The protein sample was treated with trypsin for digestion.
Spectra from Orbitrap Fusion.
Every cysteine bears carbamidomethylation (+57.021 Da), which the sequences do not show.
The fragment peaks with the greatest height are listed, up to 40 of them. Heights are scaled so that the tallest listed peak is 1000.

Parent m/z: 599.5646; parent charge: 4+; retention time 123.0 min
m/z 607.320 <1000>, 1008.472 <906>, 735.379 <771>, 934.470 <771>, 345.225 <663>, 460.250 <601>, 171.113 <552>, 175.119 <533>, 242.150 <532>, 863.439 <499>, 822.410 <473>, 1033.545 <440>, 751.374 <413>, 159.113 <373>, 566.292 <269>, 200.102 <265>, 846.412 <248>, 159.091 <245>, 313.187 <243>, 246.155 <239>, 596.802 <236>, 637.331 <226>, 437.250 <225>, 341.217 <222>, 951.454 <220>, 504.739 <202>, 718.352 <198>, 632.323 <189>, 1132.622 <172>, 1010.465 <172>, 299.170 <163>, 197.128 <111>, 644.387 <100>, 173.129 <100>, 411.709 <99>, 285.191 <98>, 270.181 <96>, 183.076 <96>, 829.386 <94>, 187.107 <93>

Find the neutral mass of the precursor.
The neutral mass is 2394.229 Da, from (m/z − 1.00728) × 4.

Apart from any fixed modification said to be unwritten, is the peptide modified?
The answer is no.

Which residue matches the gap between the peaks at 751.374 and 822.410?
Spacing 71.036 -> alanine (A), residue mass 71.037.

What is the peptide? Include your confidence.
SVIHEANAEGIAAVVAQQFDVAR
P(correct): 0.99
Close rivals: nothing close

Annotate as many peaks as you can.
175.119 is y1 +R; 246.155 is y2 +A; 345.225 is y3 +V; 460.250 is y4 +D; 607.320 is y5 +F; 735.379 is y6 +Q; 863.439 is y7 +Q; 934.470 is y8 +A; 1033.545 is y9 +V; 1132.622 is y10 +V; 187.107 is b2 +SV; 437.250 is b4 +IH; 566.292 is b5 +E; 637.331 is b6 +A; 751.374 is b7 +N; 822.410 is b8 +A; 411.709 is b8(2+); 951.454 is b9 +E; 1008.472 is b10 +G; 504.739 is b10(2+); 596.802 is b12(2+) +IA; 632.323 is b13(2+) +A; 718.352 is y6-NH3; 846.412 is y7-NH3; 159.113 is a2; 171.113 is int(GI); 200.102 is int(AQ); 242.150 is int(GIA); 270.181 is int(AVV); 299.170 is int(VAQ); 313.187 is int(GIAA); 341.217 is int(AAVV)